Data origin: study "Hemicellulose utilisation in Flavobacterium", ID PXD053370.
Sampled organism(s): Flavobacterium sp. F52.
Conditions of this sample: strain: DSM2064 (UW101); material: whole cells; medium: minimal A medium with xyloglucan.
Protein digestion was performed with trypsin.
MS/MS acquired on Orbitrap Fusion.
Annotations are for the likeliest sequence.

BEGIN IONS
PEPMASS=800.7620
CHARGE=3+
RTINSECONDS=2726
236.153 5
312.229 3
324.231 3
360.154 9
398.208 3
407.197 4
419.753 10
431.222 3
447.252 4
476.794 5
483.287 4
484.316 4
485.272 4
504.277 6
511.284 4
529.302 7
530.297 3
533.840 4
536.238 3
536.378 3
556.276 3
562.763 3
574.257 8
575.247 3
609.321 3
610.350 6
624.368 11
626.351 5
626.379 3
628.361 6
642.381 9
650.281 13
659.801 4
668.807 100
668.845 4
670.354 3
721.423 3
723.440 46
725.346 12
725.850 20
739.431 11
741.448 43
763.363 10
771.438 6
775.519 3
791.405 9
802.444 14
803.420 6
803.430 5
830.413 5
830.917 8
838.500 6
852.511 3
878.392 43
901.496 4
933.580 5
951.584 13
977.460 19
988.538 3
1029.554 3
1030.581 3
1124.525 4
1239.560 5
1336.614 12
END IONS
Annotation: 360.154 int PDF, 407.197 y3, 484.316 b5, 536.238 y4, 562.763 y9^2+, 624.368 b7-H2O, 642.381 b7, 650.281 y5, 659.801 y11-H2O^2+, 668.807 y11^2+, 723.440 b8-H2O, 725.346 y12^2+, 725.850 y12^2+ 13C, 741.448 b8, 763.363 y6, 830.413 y14^2+, 830.917 y14^2+ 13C, 838.500 b9, 878.392 y7, 933.580 b10-H2O, 951.584 b10, 977.460 y8, 1124.525 y9, 1239.560 y10, 1336.614 y11
Top candidate: LVLGTGTVPILPDFVDLNEMEK
Match confidence: 0.99
Calculated monoisotopic mass: 2399.2658 Da | Explained intensity: 69% | Bonds covered: 14 of 21